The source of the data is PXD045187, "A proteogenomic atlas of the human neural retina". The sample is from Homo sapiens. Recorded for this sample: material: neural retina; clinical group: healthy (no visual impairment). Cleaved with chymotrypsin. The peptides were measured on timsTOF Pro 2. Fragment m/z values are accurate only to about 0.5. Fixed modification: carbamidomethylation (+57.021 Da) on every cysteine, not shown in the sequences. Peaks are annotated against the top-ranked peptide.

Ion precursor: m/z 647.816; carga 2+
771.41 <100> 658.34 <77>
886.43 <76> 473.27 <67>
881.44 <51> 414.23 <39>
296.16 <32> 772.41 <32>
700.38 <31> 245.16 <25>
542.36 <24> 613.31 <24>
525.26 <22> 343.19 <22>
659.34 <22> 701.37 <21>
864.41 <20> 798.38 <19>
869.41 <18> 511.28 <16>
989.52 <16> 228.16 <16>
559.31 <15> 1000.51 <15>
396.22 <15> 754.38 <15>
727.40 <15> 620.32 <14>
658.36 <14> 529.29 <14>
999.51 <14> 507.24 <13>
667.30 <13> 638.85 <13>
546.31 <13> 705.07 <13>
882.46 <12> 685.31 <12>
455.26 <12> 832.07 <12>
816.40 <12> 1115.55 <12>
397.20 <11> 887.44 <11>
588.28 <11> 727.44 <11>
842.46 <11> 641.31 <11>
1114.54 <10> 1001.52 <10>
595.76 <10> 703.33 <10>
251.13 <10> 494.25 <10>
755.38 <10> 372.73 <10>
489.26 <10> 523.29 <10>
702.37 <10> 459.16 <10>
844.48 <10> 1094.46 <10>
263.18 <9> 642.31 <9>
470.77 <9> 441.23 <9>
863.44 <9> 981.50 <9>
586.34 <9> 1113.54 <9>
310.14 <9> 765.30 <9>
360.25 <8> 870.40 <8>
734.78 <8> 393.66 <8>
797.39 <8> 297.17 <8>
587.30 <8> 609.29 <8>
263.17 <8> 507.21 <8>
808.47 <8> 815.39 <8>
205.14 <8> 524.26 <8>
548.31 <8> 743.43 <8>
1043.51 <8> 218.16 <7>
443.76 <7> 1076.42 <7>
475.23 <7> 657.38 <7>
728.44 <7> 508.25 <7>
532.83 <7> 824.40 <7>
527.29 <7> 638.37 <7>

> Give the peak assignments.
296.16 → y2
396.22 → b4-18
414.23 → b4
494.25 → b5-17
507.24 → y4-17
511.28 → b5
524.26 → y4
620.32 → y5-17
638.85 → precursor-18(2+)
641.31 → b6-17
658.34 → b6
743.43 → a7
754.38 → b7-17
771.41 → b7
772.41 → b7+i
863.44 → y7-18
864.41 → y7-17
869.41 → b8-17
870.40 → b8-17+i
881.44 → y7
882.46 → y7+i
886.43 → b8
887.44 → b8+i
981.50 → b9-18
999.51 → b9
1113.54 → b10

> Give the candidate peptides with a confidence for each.
AINDPFIDLNY - secure

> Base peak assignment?
You are looking at b7 at m/z 771.41, which corresponds to the first 7 residues (AINDPFI), charge 1+.

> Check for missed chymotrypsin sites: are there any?
2, C-terminal to F6 and L9.

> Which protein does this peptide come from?
Glyceraldehyde-3-phosphate dehydrogenase (GAPDH, P04406), residues 32 to 42.

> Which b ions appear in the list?
b4, b5, b6, b7, b8, b9 and b10.